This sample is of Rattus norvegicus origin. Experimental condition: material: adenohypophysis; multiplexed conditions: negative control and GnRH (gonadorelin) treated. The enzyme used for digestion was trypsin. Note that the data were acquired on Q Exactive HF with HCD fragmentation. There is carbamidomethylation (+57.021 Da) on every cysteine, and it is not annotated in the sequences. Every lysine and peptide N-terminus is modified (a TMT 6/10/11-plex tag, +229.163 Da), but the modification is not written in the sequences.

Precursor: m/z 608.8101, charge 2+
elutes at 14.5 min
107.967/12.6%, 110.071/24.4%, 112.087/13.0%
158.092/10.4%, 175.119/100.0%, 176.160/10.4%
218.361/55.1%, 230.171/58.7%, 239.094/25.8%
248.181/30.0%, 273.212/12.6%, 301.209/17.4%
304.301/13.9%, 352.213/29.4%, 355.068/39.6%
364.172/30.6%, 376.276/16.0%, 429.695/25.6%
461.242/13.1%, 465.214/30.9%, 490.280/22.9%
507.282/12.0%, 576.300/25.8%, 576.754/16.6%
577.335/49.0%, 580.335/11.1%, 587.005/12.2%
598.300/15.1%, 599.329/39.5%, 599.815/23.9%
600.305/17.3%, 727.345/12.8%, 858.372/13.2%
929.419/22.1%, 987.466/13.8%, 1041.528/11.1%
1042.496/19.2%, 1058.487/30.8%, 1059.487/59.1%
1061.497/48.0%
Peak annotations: 175.119 y1+ +R, 490.280 y4+ +MAL, 301.209 b1+ +A, 461.242 b2+ +C, 598.300 b3+ +H, 727.345 b4+ +E, 364.172 b4++, 858.372 b5+ +M, 429.695 b5++, 929.419 b6+ +A, 465.214 b6++, 1042.496 b7+ +L, 158.092 y1-NH3+, 273.212 a1+, 599.815 parent-H2O++, 600.305 parent-NH3++, 110.071 imm(H), 112.087 imm(R-NH3), 230.171 whole tag
Sequence: ACHEMALR
How sure: 99%
Not ruled out: none
Modified residues: only the fixed ones; Mass error: +0.1 ppm; Explained intensity: 46%; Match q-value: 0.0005; Protein match: tRNA (guanine(26)-N(2))-dimethyltransferase (Trmt1, A0A140UHW6); Residues: 285-292; Species: Rattus norvegicus; Measured neutral mass: 1215.606 Da; Stretches of unproven order: none